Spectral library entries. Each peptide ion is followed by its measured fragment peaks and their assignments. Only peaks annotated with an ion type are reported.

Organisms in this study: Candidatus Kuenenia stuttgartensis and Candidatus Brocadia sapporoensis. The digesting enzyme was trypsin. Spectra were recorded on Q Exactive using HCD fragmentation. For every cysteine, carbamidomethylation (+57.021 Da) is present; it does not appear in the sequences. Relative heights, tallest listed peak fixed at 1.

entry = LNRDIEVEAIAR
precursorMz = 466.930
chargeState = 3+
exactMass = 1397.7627
#m/z|Relative intensity|Annotation
102.0558|0.570|imm(E)
112.0877|0.081|imm(R-NH3)
157.1342|0.125|int. AI-CO
158.0931|0.174|y1-NH3
175.1196|0.794|y1
185.1292|0.110|int. AI
201.0876|0.118|int. EA
229.1301|0.238|y2-NH3
246.1570|0.453|y2
250.1366|0.125|b4++
300.1555|0.084|int. VEA
342.2157|0.067|y3-NH3
359.2414|0.354|y3
384.2366|0.064|b3
386.1789|0.081|int. NRD
430.2789|1.000|y4
471.2699|0.088|a4
482.2374|0.103|b4-NH3
499.2642|0.562|b4
541.3115|0.199|y5-H2O
559.3219|0.942|y5
584.3554|0.123|a5
612.3497|0.302|b5
643.3518|0.073|y11++
658.3904|0.394|y6
713.3962|0.269|a6
741.3921|0.920|b6
787.4393|0.058|y7
812.4666|0.076|a7
840.4587|0.130|b7
ID confidence: almost certain, 99%